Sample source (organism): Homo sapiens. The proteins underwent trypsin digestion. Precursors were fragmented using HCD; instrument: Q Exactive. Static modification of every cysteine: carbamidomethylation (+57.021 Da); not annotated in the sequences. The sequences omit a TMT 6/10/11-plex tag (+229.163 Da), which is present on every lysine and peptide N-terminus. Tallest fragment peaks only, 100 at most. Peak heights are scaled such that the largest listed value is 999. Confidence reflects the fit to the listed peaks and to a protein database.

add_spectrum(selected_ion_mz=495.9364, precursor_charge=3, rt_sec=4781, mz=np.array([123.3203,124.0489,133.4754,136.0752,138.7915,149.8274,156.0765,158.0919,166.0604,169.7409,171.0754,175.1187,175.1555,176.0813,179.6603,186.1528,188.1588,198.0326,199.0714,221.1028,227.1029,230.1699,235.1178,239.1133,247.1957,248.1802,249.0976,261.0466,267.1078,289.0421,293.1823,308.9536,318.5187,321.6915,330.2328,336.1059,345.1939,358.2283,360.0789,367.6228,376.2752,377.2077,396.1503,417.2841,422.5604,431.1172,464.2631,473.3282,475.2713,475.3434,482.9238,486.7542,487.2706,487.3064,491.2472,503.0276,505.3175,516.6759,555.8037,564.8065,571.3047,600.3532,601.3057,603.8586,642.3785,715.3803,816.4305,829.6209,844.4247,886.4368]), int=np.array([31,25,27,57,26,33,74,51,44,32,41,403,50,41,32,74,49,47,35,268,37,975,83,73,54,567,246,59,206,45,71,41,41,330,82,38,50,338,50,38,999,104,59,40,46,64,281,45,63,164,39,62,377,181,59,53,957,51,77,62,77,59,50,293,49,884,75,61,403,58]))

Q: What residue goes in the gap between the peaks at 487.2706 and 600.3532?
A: The residue matching the gap of 113.0826 is leucine or isoleucine (L/I), residue mass 113.0841.

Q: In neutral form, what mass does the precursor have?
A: First m/z − 1.00728, then × 3: 1484.787 Da.

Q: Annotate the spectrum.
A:
376.28 → y1
230.17 → tag ion
505.32 → y2
715.38 → b4
844.42 → b5
487.27 → b2
358.23 → b1
321.69 → y3 2+
249.10 → internal EH-H2O
267.11 → internal EH
487.31 → y2-H2O
377.21 → y4-H2O 2+
330.23 → a1
816.43 → a5
239.11 → internal EH-CO
491.25 → b6 2+
396.15 → internal EHE
600.35 → b3
886.44 → y5
642.38 → y3

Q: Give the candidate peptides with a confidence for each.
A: QELDEHEK (almost certain, 99%)

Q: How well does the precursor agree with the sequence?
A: Using the theoretical m/z of 495.9365, one obtains an error of -0.2 ppm.

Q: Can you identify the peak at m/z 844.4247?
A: The ion b5 gives the peak at m/z 844.4247; it corresponds to the first 5 residues (QELDE), charge 1+.